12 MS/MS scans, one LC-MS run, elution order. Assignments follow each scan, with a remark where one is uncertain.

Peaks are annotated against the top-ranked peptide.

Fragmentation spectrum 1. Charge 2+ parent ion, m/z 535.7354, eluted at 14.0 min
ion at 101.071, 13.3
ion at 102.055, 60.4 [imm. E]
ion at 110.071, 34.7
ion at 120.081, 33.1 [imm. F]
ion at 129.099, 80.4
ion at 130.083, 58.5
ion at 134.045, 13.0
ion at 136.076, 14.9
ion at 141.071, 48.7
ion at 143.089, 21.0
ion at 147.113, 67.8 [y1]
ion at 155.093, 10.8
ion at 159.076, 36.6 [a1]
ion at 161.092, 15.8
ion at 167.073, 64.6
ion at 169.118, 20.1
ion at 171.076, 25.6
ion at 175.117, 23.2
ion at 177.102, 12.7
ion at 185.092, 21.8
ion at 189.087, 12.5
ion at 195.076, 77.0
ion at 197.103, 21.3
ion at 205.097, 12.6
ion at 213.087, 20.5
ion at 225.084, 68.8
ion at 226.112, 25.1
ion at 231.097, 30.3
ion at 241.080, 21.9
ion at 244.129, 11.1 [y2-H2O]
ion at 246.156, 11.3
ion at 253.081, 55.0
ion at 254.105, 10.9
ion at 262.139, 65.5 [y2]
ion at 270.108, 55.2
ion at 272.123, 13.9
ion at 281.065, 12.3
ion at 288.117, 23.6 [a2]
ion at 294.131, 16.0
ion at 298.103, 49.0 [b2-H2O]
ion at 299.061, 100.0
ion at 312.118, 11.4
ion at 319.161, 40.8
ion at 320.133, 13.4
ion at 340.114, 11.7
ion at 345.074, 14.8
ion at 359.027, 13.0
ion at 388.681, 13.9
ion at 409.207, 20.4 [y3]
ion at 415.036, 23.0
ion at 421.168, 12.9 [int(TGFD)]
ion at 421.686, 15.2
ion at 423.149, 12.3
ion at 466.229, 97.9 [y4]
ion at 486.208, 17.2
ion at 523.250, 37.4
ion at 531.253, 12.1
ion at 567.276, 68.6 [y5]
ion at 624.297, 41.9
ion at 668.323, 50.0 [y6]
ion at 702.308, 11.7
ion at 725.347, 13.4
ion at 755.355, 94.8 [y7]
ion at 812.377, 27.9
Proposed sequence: [+57.0215]-EESTTGFDK
How sure: less likely, 30%
Not ruled out: EE[+57.0215]STTGFDK [less likely, 30%]; E[+57.0215]ESTTGFDK [less likely, 15%]; other [less likely, 25%]

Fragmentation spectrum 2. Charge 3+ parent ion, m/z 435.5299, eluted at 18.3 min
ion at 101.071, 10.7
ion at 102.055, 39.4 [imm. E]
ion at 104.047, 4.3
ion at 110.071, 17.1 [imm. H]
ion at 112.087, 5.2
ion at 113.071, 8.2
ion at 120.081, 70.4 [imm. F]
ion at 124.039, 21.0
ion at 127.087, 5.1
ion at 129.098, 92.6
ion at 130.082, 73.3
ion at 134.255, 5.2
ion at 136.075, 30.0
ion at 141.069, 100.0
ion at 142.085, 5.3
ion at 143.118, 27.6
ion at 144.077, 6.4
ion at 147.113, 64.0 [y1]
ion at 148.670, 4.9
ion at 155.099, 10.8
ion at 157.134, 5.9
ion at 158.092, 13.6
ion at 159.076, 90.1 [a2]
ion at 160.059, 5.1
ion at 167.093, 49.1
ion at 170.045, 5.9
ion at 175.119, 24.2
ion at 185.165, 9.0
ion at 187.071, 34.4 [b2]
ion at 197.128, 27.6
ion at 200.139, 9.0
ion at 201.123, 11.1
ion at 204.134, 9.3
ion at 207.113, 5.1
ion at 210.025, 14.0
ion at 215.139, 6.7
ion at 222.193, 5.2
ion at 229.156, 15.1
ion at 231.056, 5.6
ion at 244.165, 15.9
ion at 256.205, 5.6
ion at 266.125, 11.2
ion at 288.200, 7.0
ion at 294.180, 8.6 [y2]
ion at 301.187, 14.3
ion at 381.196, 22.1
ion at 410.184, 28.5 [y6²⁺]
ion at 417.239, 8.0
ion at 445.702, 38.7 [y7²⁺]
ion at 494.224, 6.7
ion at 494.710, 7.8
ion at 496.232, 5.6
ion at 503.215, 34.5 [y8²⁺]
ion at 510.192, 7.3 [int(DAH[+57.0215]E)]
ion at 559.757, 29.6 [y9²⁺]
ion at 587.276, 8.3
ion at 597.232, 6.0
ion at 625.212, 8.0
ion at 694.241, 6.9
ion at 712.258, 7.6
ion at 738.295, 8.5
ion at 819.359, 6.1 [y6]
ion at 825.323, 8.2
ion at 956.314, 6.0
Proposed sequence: GEIDAH[+57.0215]EDSFK
How sure: about even, 60%
Not ruled out: GEIDAHE[+57.0215]DSFK [less likely, 10%]; other [less likely, 30%]

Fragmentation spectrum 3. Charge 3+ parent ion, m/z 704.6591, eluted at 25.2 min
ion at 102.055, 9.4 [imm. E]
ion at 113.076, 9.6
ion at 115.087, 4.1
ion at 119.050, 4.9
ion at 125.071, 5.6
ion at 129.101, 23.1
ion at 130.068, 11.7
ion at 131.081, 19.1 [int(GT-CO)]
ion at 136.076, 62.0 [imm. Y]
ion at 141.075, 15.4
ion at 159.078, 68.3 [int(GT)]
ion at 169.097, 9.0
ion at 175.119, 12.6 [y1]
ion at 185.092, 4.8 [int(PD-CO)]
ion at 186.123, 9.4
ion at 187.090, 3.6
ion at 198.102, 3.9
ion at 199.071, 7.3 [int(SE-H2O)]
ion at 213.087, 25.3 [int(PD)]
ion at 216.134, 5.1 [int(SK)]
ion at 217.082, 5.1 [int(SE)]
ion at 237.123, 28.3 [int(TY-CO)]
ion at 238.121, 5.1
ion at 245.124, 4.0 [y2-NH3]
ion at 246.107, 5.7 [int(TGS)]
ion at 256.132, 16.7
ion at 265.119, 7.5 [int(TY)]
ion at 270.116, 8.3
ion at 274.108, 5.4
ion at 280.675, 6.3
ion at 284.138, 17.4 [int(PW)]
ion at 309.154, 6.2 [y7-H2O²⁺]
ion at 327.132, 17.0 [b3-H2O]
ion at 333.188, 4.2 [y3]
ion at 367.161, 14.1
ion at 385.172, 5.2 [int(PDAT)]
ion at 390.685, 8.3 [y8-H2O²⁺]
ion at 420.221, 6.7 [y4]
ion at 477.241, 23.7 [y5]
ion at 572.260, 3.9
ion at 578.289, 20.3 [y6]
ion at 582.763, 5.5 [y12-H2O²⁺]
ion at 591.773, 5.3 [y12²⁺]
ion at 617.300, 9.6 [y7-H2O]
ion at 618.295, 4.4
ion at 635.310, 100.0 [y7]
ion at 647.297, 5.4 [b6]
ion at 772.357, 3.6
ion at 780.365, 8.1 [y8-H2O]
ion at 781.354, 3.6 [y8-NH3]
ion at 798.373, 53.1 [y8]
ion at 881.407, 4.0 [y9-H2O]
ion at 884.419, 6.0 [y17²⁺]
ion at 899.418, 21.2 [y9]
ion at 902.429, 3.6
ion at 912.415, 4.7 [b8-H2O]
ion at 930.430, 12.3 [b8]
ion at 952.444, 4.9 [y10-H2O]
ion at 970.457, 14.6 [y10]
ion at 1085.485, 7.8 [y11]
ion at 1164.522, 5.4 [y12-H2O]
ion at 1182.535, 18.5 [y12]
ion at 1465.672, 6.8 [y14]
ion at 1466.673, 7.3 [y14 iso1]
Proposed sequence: [+57.0215]-ASESSKPWPDATYGTGSASR
How sure: about even, 45%
Not ruled out: ASE[+57.0215]SSKPWPDATYGTGSASR [less likely, 25%]; other [less likely, 30%]

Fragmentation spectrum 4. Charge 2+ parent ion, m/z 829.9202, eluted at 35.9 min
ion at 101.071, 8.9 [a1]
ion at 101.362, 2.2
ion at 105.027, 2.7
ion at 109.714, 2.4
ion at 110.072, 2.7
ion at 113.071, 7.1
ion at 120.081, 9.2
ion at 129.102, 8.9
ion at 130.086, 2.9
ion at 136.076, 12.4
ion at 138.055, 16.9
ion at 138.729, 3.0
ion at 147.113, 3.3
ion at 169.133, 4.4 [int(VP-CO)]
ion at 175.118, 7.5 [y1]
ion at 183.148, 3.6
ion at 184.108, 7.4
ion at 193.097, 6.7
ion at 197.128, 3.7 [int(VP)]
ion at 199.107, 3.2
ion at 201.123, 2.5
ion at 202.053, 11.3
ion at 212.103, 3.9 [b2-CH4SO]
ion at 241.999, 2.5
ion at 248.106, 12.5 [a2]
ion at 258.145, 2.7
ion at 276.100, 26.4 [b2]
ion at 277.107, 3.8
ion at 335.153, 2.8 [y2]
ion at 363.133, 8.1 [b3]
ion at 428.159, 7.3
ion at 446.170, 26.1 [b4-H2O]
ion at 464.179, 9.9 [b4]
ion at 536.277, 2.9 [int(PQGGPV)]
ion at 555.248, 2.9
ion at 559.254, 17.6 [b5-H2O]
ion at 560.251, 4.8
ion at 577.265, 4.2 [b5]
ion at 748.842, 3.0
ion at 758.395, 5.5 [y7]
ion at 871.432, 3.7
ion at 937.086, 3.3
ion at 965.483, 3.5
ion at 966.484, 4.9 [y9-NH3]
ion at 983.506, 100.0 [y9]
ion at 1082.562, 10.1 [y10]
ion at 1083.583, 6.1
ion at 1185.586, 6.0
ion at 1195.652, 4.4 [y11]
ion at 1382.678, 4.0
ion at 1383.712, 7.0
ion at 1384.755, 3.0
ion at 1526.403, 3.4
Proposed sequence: [+57.0215]-AM[+15.9949]STLVPQGGPVLC[+57.0215]R
How sure: highly likely, 90%

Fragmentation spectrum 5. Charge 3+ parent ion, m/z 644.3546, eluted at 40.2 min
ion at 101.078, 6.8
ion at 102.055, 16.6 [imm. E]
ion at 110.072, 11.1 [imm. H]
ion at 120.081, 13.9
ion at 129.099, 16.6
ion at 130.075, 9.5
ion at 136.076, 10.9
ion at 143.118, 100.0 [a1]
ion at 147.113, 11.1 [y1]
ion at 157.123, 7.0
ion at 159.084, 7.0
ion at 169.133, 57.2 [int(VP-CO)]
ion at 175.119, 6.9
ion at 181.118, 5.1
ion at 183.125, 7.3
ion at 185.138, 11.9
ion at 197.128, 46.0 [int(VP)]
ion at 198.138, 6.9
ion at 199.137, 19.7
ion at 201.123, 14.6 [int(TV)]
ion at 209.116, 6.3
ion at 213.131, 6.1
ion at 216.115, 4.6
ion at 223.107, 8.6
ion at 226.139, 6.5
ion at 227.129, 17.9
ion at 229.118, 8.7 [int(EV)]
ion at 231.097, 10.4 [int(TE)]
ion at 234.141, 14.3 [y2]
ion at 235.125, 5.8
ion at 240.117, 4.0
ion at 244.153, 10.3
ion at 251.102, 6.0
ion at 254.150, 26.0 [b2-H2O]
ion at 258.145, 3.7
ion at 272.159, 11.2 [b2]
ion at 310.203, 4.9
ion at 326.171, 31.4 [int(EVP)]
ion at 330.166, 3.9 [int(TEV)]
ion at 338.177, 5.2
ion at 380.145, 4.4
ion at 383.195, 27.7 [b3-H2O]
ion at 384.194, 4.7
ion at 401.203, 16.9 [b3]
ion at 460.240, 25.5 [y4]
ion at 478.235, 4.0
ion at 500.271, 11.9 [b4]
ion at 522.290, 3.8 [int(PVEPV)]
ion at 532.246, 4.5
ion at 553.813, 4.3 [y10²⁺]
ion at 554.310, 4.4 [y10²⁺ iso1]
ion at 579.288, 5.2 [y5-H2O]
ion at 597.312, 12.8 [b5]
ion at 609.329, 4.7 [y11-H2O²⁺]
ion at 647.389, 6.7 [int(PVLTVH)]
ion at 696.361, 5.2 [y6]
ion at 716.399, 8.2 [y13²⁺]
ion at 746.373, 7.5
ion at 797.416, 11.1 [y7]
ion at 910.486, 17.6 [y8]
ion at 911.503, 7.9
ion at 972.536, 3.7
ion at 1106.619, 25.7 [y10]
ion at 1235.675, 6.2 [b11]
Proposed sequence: [+57.0215]-LTEVPVEPVLTVHPESK
How sure: more likely than not, 70%
Not ruled out: other [less likely, 30%]

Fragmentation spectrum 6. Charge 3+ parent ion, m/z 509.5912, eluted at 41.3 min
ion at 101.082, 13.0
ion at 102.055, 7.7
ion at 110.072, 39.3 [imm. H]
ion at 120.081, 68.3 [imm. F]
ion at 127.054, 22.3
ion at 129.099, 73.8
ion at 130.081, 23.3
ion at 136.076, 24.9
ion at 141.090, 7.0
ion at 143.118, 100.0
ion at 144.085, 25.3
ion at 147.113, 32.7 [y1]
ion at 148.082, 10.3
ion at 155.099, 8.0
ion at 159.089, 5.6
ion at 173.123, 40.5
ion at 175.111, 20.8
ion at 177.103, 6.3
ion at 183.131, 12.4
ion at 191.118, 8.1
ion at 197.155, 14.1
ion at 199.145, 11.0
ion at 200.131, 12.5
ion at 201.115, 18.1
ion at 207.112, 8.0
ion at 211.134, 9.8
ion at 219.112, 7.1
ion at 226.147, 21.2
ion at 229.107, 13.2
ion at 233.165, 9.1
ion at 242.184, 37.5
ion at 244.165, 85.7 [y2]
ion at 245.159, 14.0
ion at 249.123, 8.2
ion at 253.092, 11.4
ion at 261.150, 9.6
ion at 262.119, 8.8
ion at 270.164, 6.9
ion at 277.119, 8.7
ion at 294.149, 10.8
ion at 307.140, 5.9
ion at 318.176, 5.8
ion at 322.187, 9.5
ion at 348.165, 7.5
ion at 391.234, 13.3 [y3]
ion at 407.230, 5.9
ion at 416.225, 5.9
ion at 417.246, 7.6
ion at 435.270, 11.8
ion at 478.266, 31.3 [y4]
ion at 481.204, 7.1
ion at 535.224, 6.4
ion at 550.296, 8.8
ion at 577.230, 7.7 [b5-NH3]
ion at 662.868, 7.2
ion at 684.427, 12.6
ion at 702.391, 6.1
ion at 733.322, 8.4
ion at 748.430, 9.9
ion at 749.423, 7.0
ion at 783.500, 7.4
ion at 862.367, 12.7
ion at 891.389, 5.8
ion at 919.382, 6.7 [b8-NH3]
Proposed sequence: NGIH[+57.0215]DLDNISFPK
How sure: less likely, 20%
Not ruled out: [+57.0215]-NGIHDLDNISFPK [less likely, 10%]; other [more likely than not, 70%]

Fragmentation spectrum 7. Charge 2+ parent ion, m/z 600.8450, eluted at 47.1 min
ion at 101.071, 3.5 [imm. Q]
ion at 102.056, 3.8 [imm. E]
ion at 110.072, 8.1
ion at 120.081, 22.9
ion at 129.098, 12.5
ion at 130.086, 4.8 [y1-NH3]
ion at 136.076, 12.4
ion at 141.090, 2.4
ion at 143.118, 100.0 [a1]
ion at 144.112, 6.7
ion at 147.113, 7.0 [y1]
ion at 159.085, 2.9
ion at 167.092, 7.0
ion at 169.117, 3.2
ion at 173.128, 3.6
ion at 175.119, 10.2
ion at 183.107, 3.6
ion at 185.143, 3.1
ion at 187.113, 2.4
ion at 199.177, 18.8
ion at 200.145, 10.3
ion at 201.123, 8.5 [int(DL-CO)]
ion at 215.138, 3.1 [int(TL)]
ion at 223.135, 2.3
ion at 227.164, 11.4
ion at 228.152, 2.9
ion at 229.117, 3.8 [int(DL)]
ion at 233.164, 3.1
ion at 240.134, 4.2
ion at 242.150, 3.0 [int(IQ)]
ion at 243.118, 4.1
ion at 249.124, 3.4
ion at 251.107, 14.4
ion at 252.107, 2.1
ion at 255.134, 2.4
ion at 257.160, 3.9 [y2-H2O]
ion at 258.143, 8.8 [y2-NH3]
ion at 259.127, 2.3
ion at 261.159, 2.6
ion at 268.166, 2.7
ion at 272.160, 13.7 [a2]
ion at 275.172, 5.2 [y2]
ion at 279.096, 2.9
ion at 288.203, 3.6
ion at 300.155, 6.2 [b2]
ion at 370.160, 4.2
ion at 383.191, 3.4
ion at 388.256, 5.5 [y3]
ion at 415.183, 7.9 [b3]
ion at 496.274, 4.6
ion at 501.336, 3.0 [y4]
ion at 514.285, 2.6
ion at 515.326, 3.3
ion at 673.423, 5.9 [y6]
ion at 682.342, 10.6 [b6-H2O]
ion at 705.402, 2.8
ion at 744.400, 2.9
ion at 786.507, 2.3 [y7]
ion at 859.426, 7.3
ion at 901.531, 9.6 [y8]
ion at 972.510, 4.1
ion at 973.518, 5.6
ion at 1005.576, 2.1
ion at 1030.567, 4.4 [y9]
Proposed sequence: [+57.0215]-LEDLATLIQK
How sure: highly likely, 85%
Not ruled out: other [less likely, 15%]

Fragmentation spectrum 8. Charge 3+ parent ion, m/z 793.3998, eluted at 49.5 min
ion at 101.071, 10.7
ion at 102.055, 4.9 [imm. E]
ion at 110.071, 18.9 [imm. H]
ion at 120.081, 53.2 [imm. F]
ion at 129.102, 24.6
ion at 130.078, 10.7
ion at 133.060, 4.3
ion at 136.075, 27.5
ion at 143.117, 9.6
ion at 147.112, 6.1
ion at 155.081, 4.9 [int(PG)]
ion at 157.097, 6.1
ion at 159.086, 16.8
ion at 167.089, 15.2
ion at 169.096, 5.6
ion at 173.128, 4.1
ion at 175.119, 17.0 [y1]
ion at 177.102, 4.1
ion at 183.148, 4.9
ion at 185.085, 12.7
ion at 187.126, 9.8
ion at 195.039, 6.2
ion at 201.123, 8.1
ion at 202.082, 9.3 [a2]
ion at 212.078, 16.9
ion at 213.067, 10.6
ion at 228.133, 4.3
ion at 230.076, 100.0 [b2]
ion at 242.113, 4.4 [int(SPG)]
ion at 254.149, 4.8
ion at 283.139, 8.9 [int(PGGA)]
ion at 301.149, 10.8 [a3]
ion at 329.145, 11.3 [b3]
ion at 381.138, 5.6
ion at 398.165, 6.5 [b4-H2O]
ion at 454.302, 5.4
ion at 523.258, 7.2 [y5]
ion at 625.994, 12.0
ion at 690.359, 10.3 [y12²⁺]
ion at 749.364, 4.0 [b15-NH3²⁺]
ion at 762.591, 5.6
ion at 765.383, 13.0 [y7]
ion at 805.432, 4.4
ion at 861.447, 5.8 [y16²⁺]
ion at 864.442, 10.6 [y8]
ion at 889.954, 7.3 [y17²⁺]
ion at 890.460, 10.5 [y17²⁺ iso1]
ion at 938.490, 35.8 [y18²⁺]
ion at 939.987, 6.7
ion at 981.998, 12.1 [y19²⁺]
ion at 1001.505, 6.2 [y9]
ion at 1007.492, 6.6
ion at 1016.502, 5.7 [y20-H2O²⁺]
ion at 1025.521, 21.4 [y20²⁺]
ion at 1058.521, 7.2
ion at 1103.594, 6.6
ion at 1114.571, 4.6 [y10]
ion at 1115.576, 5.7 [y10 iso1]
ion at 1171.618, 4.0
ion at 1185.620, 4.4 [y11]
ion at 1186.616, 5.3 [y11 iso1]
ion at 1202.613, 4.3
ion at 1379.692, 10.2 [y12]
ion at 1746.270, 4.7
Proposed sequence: DNVSSPGGATIH[+57.0215]ALHVLESGGFR
How sure: about even, 50%
Not ruled out: DNVSSPGGATIHALH[+57.0215]VLESGGFR [less likely, 25%]; other [less likely, 25%]

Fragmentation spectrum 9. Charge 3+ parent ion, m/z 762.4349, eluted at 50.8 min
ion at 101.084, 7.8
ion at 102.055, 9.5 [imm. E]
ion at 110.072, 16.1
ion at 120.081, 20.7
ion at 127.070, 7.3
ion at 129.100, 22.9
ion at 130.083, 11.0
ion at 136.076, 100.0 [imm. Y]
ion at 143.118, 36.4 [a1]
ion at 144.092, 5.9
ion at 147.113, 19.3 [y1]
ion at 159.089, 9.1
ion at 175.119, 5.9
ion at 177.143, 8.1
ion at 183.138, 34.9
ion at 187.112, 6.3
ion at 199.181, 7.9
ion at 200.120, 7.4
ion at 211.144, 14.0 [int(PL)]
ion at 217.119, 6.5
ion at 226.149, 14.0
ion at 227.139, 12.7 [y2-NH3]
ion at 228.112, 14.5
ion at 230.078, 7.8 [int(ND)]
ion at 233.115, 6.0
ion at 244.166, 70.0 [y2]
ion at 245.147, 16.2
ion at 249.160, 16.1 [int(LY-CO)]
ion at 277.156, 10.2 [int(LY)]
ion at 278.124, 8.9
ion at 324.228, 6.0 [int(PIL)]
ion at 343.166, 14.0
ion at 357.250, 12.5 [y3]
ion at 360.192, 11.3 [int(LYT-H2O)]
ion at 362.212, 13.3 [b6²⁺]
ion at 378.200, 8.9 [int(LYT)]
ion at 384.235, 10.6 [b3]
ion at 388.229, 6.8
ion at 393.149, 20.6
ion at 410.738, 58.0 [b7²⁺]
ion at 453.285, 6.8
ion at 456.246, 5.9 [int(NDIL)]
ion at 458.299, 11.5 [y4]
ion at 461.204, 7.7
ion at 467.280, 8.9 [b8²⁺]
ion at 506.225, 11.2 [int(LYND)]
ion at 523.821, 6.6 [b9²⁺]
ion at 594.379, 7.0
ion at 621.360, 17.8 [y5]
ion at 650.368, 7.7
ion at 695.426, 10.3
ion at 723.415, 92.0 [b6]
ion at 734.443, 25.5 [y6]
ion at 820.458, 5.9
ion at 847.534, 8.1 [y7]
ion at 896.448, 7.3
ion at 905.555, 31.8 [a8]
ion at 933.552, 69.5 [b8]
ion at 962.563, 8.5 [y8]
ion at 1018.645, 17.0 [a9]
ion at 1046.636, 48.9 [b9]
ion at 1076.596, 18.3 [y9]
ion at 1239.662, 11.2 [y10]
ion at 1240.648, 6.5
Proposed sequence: [+57.0215]-LGRPLEPILYNDILYTLPK
How sure: more likely than not, 70%
Not ruled out: other [less likely, 30%]

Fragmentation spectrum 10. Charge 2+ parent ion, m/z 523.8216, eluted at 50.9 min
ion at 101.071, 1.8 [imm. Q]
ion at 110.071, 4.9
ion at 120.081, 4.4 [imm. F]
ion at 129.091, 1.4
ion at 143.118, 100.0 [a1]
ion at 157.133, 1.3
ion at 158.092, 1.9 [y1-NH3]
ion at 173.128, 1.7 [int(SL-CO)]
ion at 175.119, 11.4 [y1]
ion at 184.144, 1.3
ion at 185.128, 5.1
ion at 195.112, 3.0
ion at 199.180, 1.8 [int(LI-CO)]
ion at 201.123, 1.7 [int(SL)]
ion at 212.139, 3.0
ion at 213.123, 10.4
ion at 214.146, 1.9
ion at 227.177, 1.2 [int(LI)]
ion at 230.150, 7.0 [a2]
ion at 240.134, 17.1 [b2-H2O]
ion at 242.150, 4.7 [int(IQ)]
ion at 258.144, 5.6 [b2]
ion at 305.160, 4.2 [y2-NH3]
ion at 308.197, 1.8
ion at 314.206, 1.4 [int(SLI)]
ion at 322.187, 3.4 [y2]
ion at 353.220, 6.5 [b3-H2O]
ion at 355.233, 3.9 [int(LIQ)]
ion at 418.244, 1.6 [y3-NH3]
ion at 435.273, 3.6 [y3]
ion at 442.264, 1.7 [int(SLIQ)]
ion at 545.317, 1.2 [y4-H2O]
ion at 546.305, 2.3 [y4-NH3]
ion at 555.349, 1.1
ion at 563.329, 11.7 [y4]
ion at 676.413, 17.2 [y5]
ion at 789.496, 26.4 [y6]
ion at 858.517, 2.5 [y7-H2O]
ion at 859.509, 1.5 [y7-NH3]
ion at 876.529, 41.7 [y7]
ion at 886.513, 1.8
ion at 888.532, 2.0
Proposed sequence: [+57.0215]-ISLIQIFR
How sure: highly likely, 85%
Not ruled out: other [less likely, 15%]

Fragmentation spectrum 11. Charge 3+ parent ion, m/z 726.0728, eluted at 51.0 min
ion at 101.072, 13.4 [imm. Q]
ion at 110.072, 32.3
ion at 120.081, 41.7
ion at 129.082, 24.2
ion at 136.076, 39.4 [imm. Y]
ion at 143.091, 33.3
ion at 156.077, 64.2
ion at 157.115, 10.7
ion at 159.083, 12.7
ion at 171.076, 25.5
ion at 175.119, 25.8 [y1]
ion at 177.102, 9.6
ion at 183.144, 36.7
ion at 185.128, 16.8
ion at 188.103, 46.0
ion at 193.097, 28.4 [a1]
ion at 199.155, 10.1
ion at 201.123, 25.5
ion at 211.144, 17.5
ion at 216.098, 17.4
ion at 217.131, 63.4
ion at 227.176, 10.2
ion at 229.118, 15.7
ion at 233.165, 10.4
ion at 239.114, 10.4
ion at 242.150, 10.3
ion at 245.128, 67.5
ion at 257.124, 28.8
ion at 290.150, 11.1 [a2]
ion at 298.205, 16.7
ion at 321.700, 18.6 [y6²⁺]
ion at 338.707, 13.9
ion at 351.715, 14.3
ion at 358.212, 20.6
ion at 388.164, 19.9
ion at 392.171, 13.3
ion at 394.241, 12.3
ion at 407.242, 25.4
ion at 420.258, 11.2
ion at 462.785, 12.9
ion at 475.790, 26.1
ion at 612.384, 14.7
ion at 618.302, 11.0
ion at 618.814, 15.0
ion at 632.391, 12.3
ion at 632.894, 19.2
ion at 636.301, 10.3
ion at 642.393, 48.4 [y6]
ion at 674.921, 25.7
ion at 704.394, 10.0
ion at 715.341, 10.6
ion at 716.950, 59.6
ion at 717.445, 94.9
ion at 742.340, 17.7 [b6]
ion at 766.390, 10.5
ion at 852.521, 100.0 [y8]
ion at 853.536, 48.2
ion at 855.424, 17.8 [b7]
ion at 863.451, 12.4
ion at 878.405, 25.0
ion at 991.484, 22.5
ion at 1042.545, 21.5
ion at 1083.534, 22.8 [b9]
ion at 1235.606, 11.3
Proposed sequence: [+57.0215]-YPPPTELLDLQPLPVSALR
How sure: less likely, 35%
Not ruled out: other [more likely than not, 65%]

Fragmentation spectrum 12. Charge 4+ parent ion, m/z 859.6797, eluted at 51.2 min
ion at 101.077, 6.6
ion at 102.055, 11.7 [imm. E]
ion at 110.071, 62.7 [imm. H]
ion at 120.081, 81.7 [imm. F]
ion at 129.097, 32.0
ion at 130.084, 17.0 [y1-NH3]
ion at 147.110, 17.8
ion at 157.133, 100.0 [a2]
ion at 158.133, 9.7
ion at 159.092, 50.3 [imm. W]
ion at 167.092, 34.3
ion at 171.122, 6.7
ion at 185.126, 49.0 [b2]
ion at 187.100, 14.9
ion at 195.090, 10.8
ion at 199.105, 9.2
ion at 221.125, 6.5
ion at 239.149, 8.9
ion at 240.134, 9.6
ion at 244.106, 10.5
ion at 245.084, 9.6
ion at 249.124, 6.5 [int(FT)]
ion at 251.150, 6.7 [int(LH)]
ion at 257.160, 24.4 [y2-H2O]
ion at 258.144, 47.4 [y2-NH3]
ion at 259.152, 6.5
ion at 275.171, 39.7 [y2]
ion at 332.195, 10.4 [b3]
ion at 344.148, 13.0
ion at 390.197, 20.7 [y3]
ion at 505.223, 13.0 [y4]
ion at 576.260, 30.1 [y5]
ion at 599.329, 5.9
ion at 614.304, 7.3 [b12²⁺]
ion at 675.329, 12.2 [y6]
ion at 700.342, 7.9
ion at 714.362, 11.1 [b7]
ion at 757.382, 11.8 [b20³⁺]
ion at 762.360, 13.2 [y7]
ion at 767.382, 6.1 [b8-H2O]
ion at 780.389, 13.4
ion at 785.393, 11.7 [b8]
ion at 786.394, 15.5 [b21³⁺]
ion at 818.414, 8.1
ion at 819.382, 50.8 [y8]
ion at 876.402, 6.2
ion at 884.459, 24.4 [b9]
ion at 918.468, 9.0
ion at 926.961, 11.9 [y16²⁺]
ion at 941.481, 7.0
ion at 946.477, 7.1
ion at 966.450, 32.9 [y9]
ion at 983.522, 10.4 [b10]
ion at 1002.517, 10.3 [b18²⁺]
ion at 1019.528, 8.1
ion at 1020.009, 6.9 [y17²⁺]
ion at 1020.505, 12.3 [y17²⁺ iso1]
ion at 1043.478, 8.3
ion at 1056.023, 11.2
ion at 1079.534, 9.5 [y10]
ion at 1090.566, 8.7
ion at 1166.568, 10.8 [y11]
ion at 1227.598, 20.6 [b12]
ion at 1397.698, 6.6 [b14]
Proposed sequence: AIFTGHSAVVEDVAWH[+57.0215]LLHESLFGSVADDQK
How sure: about even, 55%
Not ruled out: AIFTGHSAVVEDVAWHLLH[+57.0215]ESLFGSVADDQK [less likely, 15%]; other [less likely, 30%]

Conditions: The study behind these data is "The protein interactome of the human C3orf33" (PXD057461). Derived from Homo sapiens. The study maps the protein interaction partners of the poorly characterised human protein C3orf33. U2OS cells stably expressing C3orf33 with an N-terminal or C-terminal 3xFlag tag were used for anti-Flag affinity purification followed by mass spectrometry. Recorded for this sample: strain: U2OS; material: cells; genotype: stable expression of 3xFlag-tagged C3orf33; treatment: anti-Flag affinity purification; medium: DMEM high glucose with 10% FBS; extract: anti-Flag bead eluate (3xFlag peptide competition). The proteins were cleaved with trypsin. The data come from Q Exactive.